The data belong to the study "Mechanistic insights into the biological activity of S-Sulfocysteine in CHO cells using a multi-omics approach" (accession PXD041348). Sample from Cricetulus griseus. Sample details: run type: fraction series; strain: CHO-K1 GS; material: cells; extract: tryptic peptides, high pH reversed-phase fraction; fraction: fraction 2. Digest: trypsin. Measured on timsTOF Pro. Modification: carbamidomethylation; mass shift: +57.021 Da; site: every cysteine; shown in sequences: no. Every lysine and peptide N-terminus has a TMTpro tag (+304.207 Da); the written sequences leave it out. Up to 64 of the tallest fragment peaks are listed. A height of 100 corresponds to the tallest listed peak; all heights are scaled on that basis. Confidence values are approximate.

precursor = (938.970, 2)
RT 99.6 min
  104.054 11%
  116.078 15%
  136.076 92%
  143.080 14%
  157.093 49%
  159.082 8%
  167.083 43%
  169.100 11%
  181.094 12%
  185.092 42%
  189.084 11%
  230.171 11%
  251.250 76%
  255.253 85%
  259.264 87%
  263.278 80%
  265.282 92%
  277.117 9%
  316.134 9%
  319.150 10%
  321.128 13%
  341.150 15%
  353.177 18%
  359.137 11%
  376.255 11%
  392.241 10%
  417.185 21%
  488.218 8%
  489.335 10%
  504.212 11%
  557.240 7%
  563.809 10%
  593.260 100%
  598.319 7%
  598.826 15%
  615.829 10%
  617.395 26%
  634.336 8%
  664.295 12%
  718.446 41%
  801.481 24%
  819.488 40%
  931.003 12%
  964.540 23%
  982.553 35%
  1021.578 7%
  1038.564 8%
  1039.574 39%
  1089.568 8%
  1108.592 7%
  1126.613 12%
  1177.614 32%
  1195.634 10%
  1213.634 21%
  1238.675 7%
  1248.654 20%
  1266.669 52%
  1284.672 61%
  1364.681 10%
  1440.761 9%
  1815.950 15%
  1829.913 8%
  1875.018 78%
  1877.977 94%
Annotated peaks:
  104.054 immonium M
  136.076 immonium Y
  316.134 int. PSM
  376.255 b1
  489.335 b2
  504.212 int. PSMTS
  593.260 y6
  617.395 b3
  664.295 y7
  718.446 b4
  801.481 b5-H2O
  819.488 b5
  964.540 b6-H2O
  982.553 b6
  1021.578 b7-H2O
  1039.574 b7
  1108.592 b8-H2O
  1126.613 b8
  1195.634 b9-H2O
  1213.634 b9
  1266.669 b10-H2O
  1284.672 b10
Shortlist:
  ALQTTYGSSAPSMTSA: 99%
PTMs: only the fixed ones; Formula: C73[13C]7H130N18[15N]2O29S; Monoisotopic mass: 1875.9209 Da; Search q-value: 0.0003; Neutral mass: 1875.925 Da; Specificity: one end was not made by the enzyme; Order not shown by the fragments: P11-A16